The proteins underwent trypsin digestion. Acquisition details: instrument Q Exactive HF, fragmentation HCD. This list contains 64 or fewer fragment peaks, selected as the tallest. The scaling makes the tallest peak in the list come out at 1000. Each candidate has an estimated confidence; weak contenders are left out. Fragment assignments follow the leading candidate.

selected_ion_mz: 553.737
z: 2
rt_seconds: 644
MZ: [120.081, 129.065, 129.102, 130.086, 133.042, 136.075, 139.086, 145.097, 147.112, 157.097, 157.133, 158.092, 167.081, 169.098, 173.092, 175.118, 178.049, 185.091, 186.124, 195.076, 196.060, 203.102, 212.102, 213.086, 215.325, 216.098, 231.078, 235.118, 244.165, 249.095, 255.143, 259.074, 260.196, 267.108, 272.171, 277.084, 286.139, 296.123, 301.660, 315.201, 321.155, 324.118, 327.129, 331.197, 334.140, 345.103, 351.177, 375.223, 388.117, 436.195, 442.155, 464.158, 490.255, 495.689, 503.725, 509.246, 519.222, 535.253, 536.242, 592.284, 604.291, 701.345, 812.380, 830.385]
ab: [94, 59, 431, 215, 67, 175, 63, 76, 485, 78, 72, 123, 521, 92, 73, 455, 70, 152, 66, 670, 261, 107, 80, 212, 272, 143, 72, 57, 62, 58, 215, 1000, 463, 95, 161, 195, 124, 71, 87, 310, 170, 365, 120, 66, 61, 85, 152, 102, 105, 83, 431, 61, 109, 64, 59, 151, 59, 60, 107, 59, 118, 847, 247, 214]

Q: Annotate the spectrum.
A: 129.10 -> y1-H2O, 130.09 -> y1-NH3, 147.11 -> y1, 213.09 -> b2-CH4SO, 259.07 -> b2-H2O, 260.20 -> y2, 277.08 -> b2, 327.13 -> int. PND, 345.10 -> int. NDD, 351.18 -> y6²⁺, 375.22 -> y3, 388.12 -> b3-H2O, 442.16 -> int. PNDD, 604.29 -> y5, 701.35 -> y6, 812.38 -> y7-H2O, 830.39 -> y7

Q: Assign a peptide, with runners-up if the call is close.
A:
1. EM[Oxidation]EPNDDIK | confident

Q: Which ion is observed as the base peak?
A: m/z 259.074: b2-H2O, the first 2 residues (EM), charge 1+ after loss of water.

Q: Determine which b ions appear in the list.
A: b2.

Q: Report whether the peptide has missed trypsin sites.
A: None.

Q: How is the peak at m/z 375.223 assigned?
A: Assignment for m/z 375.223: y3, i.e. the last 3 residues (DIK), charge 1+.